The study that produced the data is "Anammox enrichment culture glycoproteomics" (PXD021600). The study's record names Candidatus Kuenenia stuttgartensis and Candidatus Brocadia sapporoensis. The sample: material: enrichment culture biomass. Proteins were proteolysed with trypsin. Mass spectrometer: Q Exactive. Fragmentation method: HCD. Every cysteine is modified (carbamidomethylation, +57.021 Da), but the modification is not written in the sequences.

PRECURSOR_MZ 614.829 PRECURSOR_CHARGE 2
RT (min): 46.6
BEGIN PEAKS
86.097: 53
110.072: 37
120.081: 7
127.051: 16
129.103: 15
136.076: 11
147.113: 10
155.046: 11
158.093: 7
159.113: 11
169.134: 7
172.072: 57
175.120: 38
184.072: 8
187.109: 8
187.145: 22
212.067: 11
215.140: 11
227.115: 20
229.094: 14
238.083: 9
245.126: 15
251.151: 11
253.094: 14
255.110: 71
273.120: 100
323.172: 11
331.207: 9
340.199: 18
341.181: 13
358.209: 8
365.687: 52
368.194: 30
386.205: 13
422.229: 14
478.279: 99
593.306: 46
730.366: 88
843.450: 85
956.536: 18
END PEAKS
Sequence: GNTIIHDFGVR, probability 99%
Chemical formula: C54H85N17O16
Bond coverage: 8 of 10
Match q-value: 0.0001
Order not fixed by the main ion series: G1-N2, G9-V10
Fragment annotation: y(1) at 175.120, y(3) at 331.207, y(4) at 478.279, y(5) at 593.306, y(6) at 730.366, y(6)++ at 365.687, y(7) at 843.450, y(7)++ at 422.229, y(8) at 956.536, b(2) at 172.072, b(3) at 273.120, b(4) at 386.205, y(1)-NH3 at 158.093, b(2)-NH3 at 155.046, b(3)-H2O at 255.110, b(4)-H2O at 368.194, a(3) at 245.126, a(4) at 358.209, TI-CO internal at 187.145, TI internal at 215.140, IH internal at 251.151, HD internal at 253.094, imm. L/I at 86.097, imm. H at 110.072, imm. F at 120.081